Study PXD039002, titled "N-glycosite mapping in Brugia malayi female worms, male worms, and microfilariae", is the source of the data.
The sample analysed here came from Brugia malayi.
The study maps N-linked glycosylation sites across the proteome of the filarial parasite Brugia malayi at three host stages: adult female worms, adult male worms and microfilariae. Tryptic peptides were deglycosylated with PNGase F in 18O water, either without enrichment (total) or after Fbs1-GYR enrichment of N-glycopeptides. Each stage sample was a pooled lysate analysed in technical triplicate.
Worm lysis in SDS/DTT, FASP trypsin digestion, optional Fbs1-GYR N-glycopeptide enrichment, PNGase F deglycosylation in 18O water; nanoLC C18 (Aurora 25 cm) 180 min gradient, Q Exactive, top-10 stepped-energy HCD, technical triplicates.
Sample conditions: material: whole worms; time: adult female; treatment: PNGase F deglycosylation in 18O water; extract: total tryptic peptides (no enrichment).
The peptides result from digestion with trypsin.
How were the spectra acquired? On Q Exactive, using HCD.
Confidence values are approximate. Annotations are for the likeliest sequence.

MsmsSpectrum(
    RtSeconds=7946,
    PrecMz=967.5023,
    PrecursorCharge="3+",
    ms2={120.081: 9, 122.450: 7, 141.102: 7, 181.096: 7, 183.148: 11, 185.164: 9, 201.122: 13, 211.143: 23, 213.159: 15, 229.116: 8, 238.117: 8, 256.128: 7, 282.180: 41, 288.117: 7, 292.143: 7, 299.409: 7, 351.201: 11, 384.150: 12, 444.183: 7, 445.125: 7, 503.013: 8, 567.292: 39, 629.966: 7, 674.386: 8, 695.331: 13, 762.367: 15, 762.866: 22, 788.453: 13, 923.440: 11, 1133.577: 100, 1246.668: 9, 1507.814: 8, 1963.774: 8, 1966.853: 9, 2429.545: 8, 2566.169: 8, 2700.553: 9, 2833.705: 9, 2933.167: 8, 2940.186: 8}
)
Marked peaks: 351.201 is y3; 695.331 is y7; 923.440 is y9; 1133.577 is y11; 567.292 is y11(2+); 1246.668 is y12; 213.159 is b2; 788.453 is b7; 282.180 is b3-H2O; 185.164 is a2; 183.148 is int. IP-CO; 201.122 is int. SI; 211.143 is int. IP; 229.116 is int. VE; 238.117 is int. PTG-H2O; 256.128 is int. PTG; 288.117 is int. GTE; 384.150 is int. PDGN; 120.081 is imm. F
Top hit: LVSIVEFDPDGNPTGIIPLIDGGTEGFK
How sure: probable, 90%
Mods: none
Chemical formula: C132H206N30O43
Error: -0.1 ppm
Intensity explained: 66%
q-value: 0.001
Organism: Brugia malayi